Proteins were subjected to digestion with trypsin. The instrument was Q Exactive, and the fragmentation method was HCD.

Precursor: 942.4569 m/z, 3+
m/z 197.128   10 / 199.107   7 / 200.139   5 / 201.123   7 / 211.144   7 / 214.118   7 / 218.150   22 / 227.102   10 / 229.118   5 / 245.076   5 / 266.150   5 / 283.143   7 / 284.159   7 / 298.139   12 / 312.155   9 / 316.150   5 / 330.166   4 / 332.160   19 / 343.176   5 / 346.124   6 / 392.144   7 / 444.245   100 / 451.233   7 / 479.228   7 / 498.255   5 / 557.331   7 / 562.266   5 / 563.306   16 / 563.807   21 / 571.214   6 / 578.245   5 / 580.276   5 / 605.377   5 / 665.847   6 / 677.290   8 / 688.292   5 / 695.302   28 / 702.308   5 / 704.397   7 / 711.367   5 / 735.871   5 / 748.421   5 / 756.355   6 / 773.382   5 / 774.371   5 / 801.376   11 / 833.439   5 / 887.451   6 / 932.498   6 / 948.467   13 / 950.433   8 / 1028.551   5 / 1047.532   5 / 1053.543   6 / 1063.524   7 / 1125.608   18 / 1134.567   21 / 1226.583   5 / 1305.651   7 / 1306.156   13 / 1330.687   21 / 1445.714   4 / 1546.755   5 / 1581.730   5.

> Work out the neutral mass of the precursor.
2824.349 Da, obtained as 3 × (m/z − 1.00728).

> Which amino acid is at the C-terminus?
K, that is, lysine.

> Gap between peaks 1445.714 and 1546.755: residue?
The gap equals 101.041 and corresponds to threonine (T), which has a residue mass of 101.048.

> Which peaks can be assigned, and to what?
218.150 y2 +AK, 444.245 y4 +PE, 557.331 y5 +I, 704.397 y6 +F, 833.439 y7 +E, 948.467 y8 +D, 1047.532 y9 +V, 1134.567 y10 +S, 1330.687 y12 +PV, 665.847 y12^2, 1445.714 y13 +D, 1546.755 y14 +T, 201.123 b2 +LS, 330.166 b3 +Q(deam), 702.308 b6 +EWG, 801.376 b7 +V, 200.139 y2-H2O, 312.155 b3-H2O, 773.382 a7, 197.128 VP internal, 199.107 PE-CO internal, 211.144 IP internal, 227.102 PE internal, 245.076 DE internal, 266.150 PVS-H2O internal, 284.159 PVS internal, 298.139 PEA internal, 332.160 PAY internal, 343.176 WGV internal, 346.124 SQ(deam)E internal, 392.144 DEF internal, 479.228 PAYF internal, 498.255 PVSVD internal, 580.276 PAYFT internal, 695.302 PAYFTD internal

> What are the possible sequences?
  LSQ(deam)EWGVPAYFTDPVSVDEFIPEAK [almost certain, 98%]